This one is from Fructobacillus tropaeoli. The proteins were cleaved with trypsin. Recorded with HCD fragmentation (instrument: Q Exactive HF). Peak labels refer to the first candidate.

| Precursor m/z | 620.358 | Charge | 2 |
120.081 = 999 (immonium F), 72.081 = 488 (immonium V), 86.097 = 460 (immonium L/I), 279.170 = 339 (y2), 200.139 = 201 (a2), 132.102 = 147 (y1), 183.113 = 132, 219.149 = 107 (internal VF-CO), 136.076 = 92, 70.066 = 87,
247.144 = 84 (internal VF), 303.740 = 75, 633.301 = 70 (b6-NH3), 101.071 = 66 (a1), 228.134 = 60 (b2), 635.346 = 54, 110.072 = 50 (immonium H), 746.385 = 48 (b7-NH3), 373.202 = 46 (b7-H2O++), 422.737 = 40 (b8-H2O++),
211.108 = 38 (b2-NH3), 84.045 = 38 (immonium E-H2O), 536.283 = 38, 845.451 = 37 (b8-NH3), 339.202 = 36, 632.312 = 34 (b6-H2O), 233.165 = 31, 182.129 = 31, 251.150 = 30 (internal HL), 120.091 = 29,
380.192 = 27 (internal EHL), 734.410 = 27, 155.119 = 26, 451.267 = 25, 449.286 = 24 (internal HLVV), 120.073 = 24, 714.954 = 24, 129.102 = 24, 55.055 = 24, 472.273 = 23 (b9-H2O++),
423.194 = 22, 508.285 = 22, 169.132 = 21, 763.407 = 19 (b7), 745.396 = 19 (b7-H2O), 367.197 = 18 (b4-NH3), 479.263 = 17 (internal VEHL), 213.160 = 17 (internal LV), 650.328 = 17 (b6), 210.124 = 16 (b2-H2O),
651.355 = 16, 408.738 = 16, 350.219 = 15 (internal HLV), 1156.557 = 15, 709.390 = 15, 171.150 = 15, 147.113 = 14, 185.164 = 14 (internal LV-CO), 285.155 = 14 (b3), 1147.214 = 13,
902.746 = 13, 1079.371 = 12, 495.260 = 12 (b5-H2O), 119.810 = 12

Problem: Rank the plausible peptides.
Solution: QVGVEHLVVFL
Confidence in the match: secure, 99%
Other possibilities: none

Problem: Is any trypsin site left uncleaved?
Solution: Missed cleavages: none.

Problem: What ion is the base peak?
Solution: Peak at m/z 120.081, assigned immonium F: the immonium ion of phenylalanine.